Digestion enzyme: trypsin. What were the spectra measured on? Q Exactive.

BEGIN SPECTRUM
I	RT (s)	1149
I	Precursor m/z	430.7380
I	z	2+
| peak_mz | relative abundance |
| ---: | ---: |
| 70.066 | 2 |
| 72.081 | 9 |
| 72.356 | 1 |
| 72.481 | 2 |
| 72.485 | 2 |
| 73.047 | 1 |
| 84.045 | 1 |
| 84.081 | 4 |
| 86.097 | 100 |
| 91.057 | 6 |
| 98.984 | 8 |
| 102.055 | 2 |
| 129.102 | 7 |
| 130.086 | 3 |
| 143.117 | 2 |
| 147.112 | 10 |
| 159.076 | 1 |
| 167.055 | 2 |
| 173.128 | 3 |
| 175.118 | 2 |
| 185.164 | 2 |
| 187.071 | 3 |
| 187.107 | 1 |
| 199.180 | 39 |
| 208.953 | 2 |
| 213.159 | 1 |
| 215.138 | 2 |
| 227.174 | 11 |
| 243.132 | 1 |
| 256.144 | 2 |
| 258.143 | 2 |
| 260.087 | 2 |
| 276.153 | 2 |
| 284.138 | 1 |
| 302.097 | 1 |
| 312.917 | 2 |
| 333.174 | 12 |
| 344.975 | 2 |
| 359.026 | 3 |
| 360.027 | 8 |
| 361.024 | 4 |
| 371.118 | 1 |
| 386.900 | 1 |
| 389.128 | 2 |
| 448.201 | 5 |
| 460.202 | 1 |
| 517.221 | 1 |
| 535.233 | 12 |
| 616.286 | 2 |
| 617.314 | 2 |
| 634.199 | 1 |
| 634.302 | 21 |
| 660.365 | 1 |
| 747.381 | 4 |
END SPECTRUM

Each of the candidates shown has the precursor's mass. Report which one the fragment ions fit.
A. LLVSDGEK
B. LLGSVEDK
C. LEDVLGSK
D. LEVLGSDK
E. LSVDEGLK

A (LLVSDGEK).

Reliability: very high
Fragment annotation:
mz,ion
86.097,imm L/I
199.180,a2+
634.302,y6+
535.233,y5+
333.174,y3+
227.174,b2+
147.112,y1+
72.081,imm V
129.102,y1-H2O+
448.201,y4+
84.081,imm K-NH3
747.381,y7+
187.071,internal-GE
130.086,y1-NH3+
389.128,internal-SDGE
276.153,y2+
185.164,internal-LV-CO
260.087,internal-SDG
102.055,imm E
616.286,y6-H2O+
258.143,y2-H2O+
517.221,y5-H2O+
213.159,internal-LV
84.045,imm E-H2O
302.097,internal-DGE
187.107,internal-VS
159.076,internal-GE-CO